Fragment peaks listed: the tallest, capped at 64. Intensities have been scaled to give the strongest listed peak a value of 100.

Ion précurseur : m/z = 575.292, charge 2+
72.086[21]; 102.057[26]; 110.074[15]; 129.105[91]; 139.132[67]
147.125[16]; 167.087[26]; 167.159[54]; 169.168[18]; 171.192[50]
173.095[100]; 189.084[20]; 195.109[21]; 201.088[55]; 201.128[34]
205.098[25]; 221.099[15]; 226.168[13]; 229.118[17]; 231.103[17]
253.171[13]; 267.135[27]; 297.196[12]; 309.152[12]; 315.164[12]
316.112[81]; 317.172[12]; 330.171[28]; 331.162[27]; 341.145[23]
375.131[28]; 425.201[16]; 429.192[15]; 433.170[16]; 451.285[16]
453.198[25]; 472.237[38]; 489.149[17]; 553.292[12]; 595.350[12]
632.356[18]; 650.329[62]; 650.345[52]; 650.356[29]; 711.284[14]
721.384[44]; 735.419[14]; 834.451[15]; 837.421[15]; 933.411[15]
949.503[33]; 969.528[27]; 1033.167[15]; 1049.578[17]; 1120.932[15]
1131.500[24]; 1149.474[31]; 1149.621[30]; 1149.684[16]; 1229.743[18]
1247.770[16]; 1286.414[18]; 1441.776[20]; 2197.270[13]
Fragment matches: {"173.095": "a2", "201.088": "b2", "267.135": "y2", "316.112": "b3", "317.172": "y6-NH3^2", "425.201": "y4", "429.192": "b4", "553.292": "y5", "650.356": "y6", "721.384": "y7", "949.503": "y9"}
Proposed sequence: AEDLAPKSATF, probability 99%
Chemical formula: C51H80N12O18
Monoisotopic mass: 1148.5714 Da
Backbone bonds with an ion: 7 of 10
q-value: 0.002
Stretches of unproven order: A1-E2, S8-A9, T10-F11

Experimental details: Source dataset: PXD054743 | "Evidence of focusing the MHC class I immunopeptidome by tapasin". Organism(s): Homo sapiens. The sample: strain: LCL 721.220; material: B-lymphoblast cell line; genotype: HLA-B*44:02 with tapasin; extract: MHC class I immunoaffinity purified peptides, acid eluted; fraction: 3. Protease treatment was omitted before the peptides were measured. Instrument used: TripleTOF 5600.